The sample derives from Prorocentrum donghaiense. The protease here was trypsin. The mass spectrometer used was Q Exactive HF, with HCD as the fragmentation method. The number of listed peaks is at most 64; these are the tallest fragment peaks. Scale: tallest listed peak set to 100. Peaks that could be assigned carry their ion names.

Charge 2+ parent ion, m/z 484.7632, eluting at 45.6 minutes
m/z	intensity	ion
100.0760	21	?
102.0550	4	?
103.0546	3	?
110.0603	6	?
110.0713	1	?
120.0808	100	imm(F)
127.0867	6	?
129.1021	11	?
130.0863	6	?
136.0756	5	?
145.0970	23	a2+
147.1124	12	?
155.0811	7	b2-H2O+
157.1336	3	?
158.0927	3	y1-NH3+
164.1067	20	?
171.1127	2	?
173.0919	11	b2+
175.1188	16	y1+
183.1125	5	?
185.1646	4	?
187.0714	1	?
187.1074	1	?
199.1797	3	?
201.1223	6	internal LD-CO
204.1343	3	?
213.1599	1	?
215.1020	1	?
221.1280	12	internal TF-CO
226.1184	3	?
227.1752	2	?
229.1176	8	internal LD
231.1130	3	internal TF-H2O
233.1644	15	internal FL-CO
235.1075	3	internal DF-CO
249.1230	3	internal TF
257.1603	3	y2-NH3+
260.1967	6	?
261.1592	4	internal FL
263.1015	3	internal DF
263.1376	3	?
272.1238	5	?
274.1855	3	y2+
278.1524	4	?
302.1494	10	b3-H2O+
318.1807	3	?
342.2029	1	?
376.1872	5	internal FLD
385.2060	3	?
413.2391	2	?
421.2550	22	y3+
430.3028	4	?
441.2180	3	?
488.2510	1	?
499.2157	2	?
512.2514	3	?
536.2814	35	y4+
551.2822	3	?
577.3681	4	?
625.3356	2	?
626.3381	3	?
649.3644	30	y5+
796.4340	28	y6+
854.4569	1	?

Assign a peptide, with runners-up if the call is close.
ATFLDFVR (99%)

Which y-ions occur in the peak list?
y1, y2, y3, y4, y5 and y6.

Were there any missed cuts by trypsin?
None present.